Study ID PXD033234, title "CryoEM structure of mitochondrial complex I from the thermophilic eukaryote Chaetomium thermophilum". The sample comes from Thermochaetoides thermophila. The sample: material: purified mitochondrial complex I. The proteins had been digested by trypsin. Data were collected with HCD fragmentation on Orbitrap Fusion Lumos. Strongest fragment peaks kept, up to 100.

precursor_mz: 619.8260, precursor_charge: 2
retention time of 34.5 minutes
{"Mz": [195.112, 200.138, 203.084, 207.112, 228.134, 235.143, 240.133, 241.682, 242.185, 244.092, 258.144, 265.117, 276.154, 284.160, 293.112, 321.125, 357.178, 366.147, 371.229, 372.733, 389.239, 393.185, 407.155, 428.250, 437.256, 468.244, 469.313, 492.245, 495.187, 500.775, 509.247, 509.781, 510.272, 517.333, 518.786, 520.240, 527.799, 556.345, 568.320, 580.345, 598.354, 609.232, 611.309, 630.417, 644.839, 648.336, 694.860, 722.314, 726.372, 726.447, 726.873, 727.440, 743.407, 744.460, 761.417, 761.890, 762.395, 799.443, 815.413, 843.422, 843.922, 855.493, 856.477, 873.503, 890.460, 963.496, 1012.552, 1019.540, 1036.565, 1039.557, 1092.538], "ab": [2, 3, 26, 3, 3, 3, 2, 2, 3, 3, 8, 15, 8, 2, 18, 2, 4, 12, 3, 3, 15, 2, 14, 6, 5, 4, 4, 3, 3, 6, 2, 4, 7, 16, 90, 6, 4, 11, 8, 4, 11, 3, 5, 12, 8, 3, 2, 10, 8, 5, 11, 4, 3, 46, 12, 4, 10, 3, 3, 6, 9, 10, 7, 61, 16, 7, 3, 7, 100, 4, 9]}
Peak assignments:
276.154	y2 +EK
389.239	y3 +L
517.333	y4 +K
630.417	y5 +L
744.460	y6 +N
372.733	y6 2+
873.503	y7 +E
437.256	y7 2+
1036.565	y8 +Y
518.786	y8 2+
568.320	y9 2+ +V
203.084	b2 +CV
366.147	b3 +Y
495.187	b4 +E
609.232	b5 +N
722.314	b6 +L
963.496	b8 +KL
1092.538	b9 +E
258.144	y2-H2O
371.229	y3-H2O
726.447	y6-H2O
727.440	y6-NH3
855.493	y7-H2O
856.477	y7-NH3
428.250	y7-H2O 2+
1019.540	y8-NH3
509.781	y8-H2O 2+
510.272	y8-NH3 2+
611.309	parent-NH3 2+
200.138	int(NL-CO)
228.134	int(NL)
242.185	int(LK)
244.092	int(EN)
265.117	int(YE-CO)
293.112	int(YE)
357.178	int(ENL)
407.155	int(YEN)
469.313	int(NLKL)
520.240	int(YENL)
Putative peptide: CVYENLKLEK (confidence 99%)
Modifications: none | Chemical formula: C55H91N13O17S | Monoisotopic mass: 1237.6377 Da | Error: -0.2 ppm | Explained intensity: 77% | Cleavages seen: 9 of 9 | Protein: NADH-ubiquinone oxidoreductase (CTHT_0010950, G0S0R3) | Residues: 122-131 | Species: Chaetomium thermophilum | Measured neutral mass: 1237.637 Da | Stretches of unproven order: none